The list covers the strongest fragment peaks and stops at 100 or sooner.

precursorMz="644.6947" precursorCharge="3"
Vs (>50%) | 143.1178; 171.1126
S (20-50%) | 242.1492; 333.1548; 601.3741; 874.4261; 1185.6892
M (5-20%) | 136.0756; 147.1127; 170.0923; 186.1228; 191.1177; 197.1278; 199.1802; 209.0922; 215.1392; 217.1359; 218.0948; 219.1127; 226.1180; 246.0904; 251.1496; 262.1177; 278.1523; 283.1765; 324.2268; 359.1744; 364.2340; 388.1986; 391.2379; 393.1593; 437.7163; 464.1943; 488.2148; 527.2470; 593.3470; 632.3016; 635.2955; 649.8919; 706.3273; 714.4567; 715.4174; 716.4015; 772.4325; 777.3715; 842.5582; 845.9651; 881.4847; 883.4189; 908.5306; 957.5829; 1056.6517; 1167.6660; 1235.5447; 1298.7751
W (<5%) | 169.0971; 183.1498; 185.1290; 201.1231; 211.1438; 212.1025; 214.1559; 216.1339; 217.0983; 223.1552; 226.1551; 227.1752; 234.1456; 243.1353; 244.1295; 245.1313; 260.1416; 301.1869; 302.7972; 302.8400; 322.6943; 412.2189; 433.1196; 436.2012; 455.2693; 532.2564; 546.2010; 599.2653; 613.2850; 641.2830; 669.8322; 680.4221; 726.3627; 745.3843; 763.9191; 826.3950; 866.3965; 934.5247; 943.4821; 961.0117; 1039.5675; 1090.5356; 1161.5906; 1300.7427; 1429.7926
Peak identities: 147.1127 is y1 +K, 278.1523 is y2 +M, 391.2379 is y3 +L, 601.3741 is y5 +PL, 301.1869 is y5²⁺, 714.4567 is y6 +L, 842.5582 is y7 +K, 957.5829 is y8 +D, 1056.6517 is y9 +V, 1185.6892 is y10 +E, 593.3470 is y10²⁺, 1298.7751 is y11 +I, 649.8919 is y11²⁺, 715.4174 is y12²⁺ +M, 772.4325 is y13²⁺ +N, 845.9651 is y14²⁺ +F, 881.4847 is y15²⁺ +A, 171.1126 is b2 +GL, 242.1492 is b3 +A, 1090.5356 is b10, 260.1416 is y2-H2O, 1167.6660 is y10-H2O, 763.9191 is y13-NH3²⁺, 143.1178 is a2, 214.1559 is a3, 183.1498 is internal LP-CO, 185.1290 is internal LA, 191.1177 is internal AF-CO, 199.1802 is internal LL-CO, 211.1438 is internal LP, 215.1392 is internal IE-CO, 216.1339 is internal DK-CO, 217.1359 is internal MI-CO, 218.0948 is internal NM-CO, 219.1127 is internal AF, 227.1752 is internal LL, 243.1353 is internal IE, 244.1295 is internal DK, 245.1313 is internal MI, 246.0904 is internal NM, 262.1177 is internal FN, 324.2268 is internal LPL, 333.1548 is internal AFN, 359.1744 is internal NMI, 393.1593 is internal FNM, 455.2693 is internal PLLM, 464.1943 is internal AFNM, 488.2148 is internal NMIE
Candidate sequences:
#1 GLAFNMIEVDKLPLLMK - 99%
Explained intensity: 71%; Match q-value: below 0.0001; Source protein: ATP-dependent RNA helicase DDX25 (Ddx25, Q9QY15); Protein positions: 443-459; Organism: Mus musculus; Residues the ladder does not order: G1-L2, P13-L14

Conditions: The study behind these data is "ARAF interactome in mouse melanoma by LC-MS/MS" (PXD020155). Sample origin: Mus musculus. Sample conditions: strain: NRAS-mutated mouse melanoma cells; material: cultured melanoma cells; medium: HAM F-12 with 10% fetal bovine serum; extract: anti-ARAF immunoprecipitation, on-bead tryptic digest. Proteins were digested with trypsin. Measured on Q Exactive HF-X (HCD).